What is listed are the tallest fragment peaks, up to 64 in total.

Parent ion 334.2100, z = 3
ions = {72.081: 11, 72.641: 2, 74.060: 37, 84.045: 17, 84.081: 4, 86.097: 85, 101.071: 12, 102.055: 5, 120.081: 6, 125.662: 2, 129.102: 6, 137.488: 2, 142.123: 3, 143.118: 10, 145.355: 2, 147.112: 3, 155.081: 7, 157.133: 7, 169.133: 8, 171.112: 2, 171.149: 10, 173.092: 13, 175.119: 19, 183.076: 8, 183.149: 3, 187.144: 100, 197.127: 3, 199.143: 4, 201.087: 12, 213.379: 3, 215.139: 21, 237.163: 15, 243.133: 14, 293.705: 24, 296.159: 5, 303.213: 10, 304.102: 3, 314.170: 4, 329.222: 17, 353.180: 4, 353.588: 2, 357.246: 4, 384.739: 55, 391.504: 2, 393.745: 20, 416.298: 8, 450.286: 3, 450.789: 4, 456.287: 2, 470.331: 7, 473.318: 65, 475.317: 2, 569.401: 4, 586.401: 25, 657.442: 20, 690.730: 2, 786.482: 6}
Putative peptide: TLEALGLKR (confidence 99%)
Modifications: none | Elemental formula: C44H81N13O13 | Backbone bonds with an ion: 8 of 8 | Observed mass: 999.608 Da | Order not shown by the fragments: none
Annotation: a1 at 74.060 | imm(E-H2O) at 84.045 | imm(K-NH3) at 84.081 | imm(L/I) at 86.097 | imm(E) at 102.055 | internal LG-CO at 143.118 | internal LG at 171.112 | internal EA-CO at 173.092 | y1 at 175.119 | internal EA-H2O at 183.076 | a2 at 187.144 | b2-H2O at 197.127 | internal EA at 201.087 | b2 at 215.139 | y4++ at 237.163 | internal LE at 243.133 | y5++ at 293.705 | internal LEA-H2O at 296.159 | y2 at 303.213 | internal LEA at 314.170 | y6++ at 329.222 | y7-H2O++ at 384.739 | y7++ at 393.745 | y3 at 416.298 | y8++ at 450.286 | y4 at 473.318 | y5 at 586.401 | y6 at 657.442 | y7 at 786.482

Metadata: Biological source: Maribacter sp. MAR_2009_72. The sample: strain: MAR_2009_72 (DSM 29384); material: cells; medium: HaHa_100V with 0.3 g/L casamino acids; treatment: galactose; dose: 2 g/L; time: harvest at OD600 0.25. Protease for the digest: trypsin. Instrument used: Q Exactive HF. Fragmentation used: HCD.